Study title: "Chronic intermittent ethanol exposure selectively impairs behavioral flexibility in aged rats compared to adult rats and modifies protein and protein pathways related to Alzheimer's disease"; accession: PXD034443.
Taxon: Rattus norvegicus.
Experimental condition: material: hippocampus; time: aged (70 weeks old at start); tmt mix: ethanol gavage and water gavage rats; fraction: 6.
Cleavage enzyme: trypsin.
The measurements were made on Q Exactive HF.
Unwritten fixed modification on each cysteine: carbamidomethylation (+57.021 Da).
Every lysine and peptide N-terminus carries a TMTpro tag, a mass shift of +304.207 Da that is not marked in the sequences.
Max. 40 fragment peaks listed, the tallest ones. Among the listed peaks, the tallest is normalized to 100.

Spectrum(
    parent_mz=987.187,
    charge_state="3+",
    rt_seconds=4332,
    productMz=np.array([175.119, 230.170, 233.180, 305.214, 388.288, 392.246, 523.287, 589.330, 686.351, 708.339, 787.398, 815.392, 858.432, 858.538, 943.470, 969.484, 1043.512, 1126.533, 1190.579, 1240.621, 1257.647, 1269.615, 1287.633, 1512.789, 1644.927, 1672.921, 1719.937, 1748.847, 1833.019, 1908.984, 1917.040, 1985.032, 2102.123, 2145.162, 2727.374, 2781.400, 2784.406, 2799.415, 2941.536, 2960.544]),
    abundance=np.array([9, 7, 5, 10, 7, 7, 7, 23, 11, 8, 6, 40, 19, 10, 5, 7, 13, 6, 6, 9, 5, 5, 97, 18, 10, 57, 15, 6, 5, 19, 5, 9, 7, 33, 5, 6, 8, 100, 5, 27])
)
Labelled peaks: y1+ 175.119; cleaved tag 305.214; b1+ 392.246; b2+ 523.287; y5+ 589.330; b3+ 686.351; a4+ 787.398; b4+ 815.392; y8+ 858.432; int. PGSALK 858.538; y11+ 1043.512; y12+ 1190.579; b9+ 1240.621; y13-H2O+ 1269.615; y13+ 1287.633; a10+ 1644.927; b10+ 1672.921; y14+ 1719.937; y15+ 1833.019; b12+ 1917.040; b15+ 2102.123; y19+ 2145.162
Candidate: SMYEPGSALKPFGGAPGDELATR (very strong, 99%)
Formula: C119[13C]14H209N29[15N]4O40S
Bonds covered: 12 of 22
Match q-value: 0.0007
Protein match: ARF GTPase-activating protein GIT1 (Git1, Q9Z272)
Neutral mass: 2958.539 Da
Residues whose order the peaks leave open: P5-A8, G13-A15, P16-D18, E19-T22